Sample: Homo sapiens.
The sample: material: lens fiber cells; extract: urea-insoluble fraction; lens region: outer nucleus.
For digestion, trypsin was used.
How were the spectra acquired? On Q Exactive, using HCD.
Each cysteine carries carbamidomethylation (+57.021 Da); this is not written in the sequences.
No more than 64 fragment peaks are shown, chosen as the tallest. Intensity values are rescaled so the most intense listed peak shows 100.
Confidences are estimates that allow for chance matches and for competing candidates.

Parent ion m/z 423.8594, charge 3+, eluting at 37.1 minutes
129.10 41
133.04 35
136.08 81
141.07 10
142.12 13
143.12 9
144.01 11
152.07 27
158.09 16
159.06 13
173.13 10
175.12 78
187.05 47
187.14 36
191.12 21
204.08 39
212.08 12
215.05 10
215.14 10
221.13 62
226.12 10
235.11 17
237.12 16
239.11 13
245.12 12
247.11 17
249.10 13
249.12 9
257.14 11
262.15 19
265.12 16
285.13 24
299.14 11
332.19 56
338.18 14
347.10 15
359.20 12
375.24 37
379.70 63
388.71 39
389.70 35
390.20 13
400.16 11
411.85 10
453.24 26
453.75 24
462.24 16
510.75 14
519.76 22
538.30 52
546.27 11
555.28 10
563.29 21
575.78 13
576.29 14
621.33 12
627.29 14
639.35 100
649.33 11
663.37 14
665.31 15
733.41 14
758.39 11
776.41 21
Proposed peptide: CADFHTYLSR
Match confidence: 99%
Alternatives: none found
Modified residues: only the fixed ones; Elemental formula: C55H80N16O17S; Measured neutral mass: 1268.556 Da; Peptide ends: one end was not made by the enzyme
Fragment annotation: 133.04 a1, 136.08 immonium Y, 158.09 y1-NH3, 175.12 y1, 204.08 a2, 237.12 int. TY-CO, 239.11 int. HT, 245.12 y2-NH3, 247.11 int. TY-H2O, 257.14 int. FH-CO, 262.15 y2, 265.12 int. TY, 285.13 int. FH, 347.10 b3, 375.24 y3, 379.70 y6-H2O++, 388.71 y6++, 400.16 int. DFH, 453.24 y7-H2O++, 462.24 y7++, 510.75 y8-H2O++, 519.76 y8++, 538.30 y4, 546.27 y9-H2O++, 555.28 y9++, 621.33 y5-H2O, 639.35 y5, 758.39 y6-H2O, 776.41 y6